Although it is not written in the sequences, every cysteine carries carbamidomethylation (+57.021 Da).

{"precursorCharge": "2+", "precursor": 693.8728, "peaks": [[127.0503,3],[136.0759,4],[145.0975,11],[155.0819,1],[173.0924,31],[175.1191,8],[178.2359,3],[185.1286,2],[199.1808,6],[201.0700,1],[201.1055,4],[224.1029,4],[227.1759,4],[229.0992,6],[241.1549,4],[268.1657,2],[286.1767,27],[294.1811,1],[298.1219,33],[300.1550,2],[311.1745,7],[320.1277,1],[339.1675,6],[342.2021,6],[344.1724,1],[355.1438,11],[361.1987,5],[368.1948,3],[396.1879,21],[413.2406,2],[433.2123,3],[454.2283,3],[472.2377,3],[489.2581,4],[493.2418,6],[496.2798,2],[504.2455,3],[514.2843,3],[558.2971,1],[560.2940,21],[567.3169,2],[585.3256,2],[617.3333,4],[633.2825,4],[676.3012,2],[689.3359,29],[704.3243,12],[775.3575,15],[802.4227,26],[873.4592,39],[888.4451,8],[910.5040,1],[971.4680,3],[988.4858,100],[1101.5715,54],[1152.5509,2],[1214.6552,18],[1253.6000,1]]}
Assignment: TALLDALEAQWR
Probability: 99%
PTMs: none
Formula: C62H99N17O19
Share of listed intensity explained: 70%
Bond coverage: 10 of 11
Order taken from the database: T1-A2
Ions assigned: y1 at 175.1191 | y2 at 361.1987 | y3 at 489.2581 | y4 at 560.2940 | y5 at 689.3359 | y6 at 802.4227 | y7 at 873.4592 | y8 at 988.4858 | y9 at 1101.5715 | y10 at 1214.6552 | b2 at 173.0924 | b3 at 286.1767 | b5 at 514.2843 | b6 at 585.3256 | y2-17 at 344.1724 | y8-17 at 971.4680 | b2-18 at 155.0819 | b3-18 at 268.1657 | b5-18 at 496.2798 | b6-18 at 567.3169 | a2 at 145.0975 | internal AL at 185.1286 | internal LL-28 at 199.1808 | internal LL at 227.1759 | internal LDA at 300.1550 | internal LLD at 342.2021 | internal ALLD at 413.2406

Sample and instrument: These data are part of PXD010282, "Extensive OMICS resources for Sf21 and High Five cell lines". Species in the dataset: Spodoptera frugiperda and Trichoplusia ni. Proteolysis: trypsin. Fragment peaks have been charge-reduced to 1+ wherever their charge could be determined.